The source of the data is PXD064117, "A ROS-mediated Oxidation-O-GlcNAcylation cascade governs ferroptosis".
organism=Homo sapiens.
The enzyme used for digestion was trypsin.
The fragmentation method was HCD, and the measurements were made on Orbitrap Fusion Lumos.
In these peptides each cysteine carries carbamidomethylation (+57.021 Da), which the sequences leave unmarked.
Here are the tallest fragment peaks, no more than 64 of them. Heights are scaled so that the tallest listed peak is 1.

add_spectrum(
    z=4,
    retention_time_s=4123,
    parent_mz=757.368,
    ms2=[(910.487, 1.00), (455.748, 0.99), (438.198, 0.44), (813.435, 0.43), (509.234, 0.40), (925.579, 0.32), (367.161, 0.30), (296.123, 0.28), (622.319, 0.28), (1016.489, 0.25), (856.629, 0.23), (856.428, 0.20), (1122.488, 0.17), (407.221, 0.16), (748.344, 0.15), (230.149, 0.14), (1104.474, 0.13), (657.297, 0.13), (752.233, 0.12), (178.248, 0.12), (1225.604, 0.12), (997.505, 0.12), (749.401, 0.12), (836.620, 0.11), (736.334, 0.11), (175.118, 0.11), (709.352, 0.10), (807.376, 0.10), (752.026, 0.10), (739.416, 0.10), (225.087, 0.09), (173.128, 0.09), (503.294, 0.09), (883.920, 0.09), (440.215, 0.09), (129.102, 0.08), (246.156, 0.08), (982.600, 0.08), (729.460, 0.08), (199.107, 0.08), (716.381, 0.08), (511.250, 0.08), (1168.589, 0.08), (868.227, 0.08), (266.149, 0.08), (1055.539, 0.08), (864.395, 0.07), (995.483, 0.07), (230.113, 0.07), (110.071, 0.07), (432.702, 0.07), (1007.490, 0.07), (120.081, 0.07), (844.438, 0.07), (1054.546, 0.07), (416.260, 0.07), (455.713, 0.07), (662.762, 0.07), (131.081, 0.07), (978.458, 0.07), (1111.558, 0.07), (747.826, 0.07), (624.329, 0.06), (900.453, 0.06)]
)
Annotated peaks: y1 175.118, y2 246.156, internal PPA 266.149, y8(2+) 407.221, y4 416.260, y9(2+) 455.748, y7 716.381, y8 813.435, y23(2+) 883.920, y9 910.487, y26-H2O(2+) 1007.490, y26(2+) 1016.489, y11 1054.546, y12 1111.558, y13 1168.589, y14 1225.604
Match: AAAAAALSGAGT(+79.97)PPAGGGAGGGGAGGGGSPPGGWAVAR picked at isotope +2 (prob. 50%); AAAAAALS(+79.97)GAGTPPAGGGAGGGGAGGGGSPPGGWAVAR picked at isotope +2 (prob. 40%)
Neutral mass: 3025.443 Da (M+2 peak)